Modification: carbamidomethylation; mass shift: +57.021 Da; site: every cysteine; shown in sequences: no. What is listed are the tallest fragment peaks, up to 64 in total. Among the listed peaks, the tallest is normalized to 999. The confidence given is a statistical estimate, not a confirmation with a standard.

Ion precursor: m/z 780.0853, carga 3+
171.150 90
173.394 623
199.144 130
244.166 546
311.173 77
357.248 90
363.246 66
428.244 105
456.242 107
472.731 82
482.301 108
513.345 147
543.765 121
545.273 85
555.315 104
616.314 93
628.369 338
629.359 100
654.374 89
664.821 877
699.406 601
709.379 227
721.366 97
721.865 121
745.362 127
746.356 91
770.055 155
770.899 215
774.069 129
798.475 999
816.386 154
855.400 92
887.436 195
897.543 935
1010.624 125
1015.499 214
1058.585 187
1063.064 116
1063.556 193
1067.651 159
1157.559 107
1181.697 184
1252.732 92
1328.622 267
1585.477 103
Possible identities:
1. VVGSMAAEAAGAAANGLVVAN(+0.98)GVIPK [very strong]
Mods: deamidation on N21
Elemental formula: C101H172N28O33S
Calculated mass: 2337.2362 Da
Mass error: -0.9 ppm
Matched intensity: 59%
Backbone bonds with an ion: 18 of 25
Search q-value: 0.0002
Source protein: NMT1/THI5 like protein (FEAC_16880, A0A0D8FTJ8)
Position in protein: 115-140
Neutral mass: 2337.234 Da
Fragment matches: 244.17 [y(2) +PK] | 357.25 [y(3) +I] | 513.35 [y(5) +GV] | 628.37 [y(6) +N(+0.98)] | 699.41 [y(7) +A] | 798.48 [y(8) +V] | 897.54 [y(9) +V] | 1010.62 [y(10) +L] | 1067.65 [y(11) +G] | 1181.70 [y(12) +N] | 1252.73 [y(13) +A] | 199.14 [b(2) +VV] | 545.27 [b(6)] | 616.31 [b(7) +A] | 745.36 [b(8) +E] | 816.39 [b(9) +A] | 887.44 [b(10) +A] | 1015.50 [b(12) +GA] | 1157.56 [b(14) +AA] | 1328.62 [b(16) +NG] | 171.15 [a(2)] | 774.07 [p-H2O^3]

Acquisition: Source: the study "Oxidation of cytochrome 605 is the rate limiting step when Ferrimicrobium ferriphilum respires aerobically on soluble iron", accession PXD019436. Material from Ferrimicrobium acidiphilum DSM 19497 was analysed. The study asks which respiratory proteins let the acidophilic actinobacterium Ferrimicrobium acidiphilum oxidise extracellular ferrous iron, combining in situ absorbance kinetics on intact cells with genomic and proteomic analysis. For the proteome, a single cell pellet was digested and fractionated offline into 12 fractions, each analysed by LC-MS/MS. Sample conditions: run type: fraction series; strain: DSM 19497; material: cells; fraction: basic reverse phase fraction 03. Digested with trypsin. Run on Orbitrap Fusion, fragmented with HCD.